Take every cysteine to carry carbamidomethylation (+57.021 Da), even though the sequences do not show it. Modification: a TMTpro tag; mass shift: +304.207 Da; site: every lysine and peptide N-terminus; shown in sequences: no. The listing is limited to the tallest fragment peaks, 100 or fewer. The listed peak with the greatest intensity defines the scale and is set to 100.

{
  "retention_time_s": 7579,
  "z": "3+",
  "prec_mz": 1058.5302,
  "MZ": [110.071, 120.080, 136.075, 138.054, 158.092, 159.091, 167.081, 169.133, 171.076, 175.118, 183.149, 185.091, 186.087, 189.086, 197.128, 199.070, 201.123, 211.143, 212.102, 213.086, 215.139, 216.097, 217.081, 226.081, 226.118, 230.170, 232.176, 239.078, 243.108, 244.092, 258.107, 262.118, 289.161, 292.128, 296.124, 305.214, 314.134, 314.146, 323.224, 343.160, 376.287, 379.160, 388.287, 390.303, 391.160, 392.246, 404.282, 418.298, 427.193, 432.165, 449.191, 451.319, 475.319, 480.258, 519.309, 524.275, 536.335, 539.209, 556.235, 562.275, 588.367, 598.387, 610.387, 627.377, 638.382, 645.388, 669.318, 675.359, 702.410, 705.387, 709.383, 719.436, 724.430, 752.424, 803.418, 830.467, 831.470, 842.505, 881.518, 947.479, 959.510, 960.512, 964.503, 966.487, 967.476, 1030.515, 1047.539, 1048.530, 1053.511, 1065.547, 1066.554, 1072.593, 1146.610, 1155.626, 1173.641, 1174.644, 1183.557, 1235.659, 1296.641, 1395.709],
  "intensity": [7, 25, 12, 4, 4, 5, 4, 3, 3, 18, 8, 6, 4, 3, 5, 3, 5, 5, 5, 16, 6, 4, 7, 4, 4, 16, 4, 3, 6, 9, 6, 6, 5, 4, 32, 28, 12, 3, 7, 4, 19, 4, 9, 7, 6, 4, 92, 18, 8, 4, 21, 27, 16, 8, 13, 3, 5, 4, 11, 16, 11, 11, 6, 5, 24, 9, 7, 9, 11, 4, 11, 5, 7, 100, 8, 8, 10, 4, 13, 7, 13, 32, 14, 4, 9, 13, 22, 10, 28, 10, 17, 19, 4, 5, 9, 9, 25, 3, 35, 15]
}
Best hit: VPSGGQELTSEFNEVLESYQLLCNR - 0.99
Modified residues: only the fixed ones | Elemental formula: C131[13C]7H218N34[15N]2O47S | Mass error: +0.5 ppm | Share of listed intensity explained: 37% | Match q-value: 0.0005 | From protein: Utrophin (Utrn, E9Q6R7) | Residues: 1196-1220 | Protein's organism: Mus musculus | Observed mass: 3172.569 Da
Peak labels:
- 120.080: imm F
- 136.075: imm Y
- 158.092: y1-NH3
- 175.118: y1
- 243.108: internal GGQ
- 289.161: y2
- 305.214: tag ion
- 343.160: internal NEV
- 376.287: a1
- 379.160: internal SYQ
- 391.160: internal EFN
- 404.282: b1
- 427.193: internal PSGGQ
- 432.165: y3-NH3
- 449.191: y3
- 556.235: internal PSGGQE
- 562.275: y4
- 588.367: b3
- 627.377: b4-H2O
- 645.388: b4
- 675.359: y5
- 702.410: b5
- 803.418: y6
- 830.467: b6
- 959.510: b7
- 966.487: y7
- 1053.511: y8
- 1072.593: b8
- 1155.626: b9-H2O
- 1173.641: b9
- 1174.644: b9 iso1

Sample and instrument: The sample material stems from Mus musculus. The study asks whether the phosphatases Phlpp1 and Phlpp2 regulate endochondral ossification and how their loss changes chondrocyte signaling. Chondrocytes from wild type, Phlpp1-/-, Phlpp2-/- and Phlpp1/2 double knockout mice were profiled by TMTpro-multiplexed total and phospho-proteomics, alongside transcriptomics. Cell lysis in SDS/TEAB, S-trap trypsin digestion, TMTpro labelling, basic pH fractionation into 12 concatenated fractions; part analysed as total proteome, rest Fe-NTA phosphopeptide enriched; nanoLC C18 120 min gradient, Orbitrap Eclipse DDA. Recorded for this sample: material: chondrocytes; extract: total protein (unenriched); fraction: 01. Digestion of the proteins employed trypsin.